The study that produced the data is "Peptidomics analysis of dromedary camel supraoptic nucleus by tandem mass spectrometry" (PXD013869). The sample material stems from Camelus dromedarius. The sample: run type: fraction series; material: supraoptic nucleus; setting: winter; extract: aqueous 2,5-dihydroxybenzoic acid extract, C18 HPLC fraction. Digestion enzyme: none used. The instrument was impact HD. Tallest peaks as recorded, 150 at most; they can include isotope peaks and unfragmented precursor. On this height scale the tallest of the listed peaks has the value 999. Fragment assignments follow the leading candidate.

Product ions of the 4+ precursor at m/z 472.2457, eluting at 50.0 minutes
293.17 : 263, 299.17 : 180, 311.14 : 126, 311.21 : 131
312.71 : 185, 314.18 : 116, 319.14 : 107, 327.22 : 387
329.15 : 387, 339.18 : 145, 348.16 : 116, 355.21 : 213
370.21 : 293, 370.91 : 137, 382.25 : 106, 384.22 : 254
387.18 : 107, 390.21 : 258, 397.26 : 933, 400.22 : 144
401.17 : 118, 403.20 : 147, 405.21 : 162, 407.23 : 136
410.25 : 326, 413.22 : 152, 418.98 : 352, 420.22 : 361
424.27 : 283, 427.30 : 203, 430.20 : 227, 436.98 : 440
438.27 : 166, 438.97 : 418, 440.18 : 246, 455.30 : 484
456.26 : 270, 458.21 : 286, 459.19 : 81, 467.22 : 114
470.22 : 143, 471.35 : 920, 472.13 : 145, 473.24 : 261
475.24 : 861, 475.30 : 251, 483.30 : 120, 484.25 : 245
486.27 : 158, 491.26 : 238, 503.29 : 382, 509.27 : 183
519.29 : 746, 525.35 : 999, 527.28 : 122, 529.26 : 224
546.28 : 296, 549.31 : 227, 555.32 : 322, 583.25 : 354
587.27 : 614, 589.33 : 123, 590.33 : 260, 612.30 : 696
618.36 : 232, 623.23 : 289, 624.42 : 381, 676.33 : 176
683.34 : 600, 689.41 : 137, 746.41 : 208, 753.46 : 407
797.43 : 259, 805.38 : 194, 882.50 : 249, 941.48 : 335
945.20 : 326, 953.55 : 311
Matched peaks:
| m/z | ion |
|---|---|
| 525.35 | y4 |
| 397.26 | y3 |
| 753.46 | y6 |
| 329.15 | b3 |
| 624.42 | y5 |
| 953.55 | y8 |
| 458.21 | b8-18(2+) |
| 390.21 | y13(4+) |
| 882.50 | y7 |
| 440.18 | b4-18 |
| 805.38 | b14-17(2+) |
| 312.71 | y5(2+) |
| 400.22 | int EKAA |
| 311.14 | b3-18 |
| 401.17 | int AAEE |
| 467.22 | b8(2+) |
Candidate peptides:
1. (+42.01)-SQAEFEKAAEEVKHLK: probable, 90%
Error: -2.4 ppm | Explained intensity: 24% | Backbone bonds with an ion: 7 of 15 | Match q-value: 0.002 | Protein match: Acyl-CoA-binding protein (Cadr_000006694, A0A5N4E7I5) | Taxon: Camelus dromedarius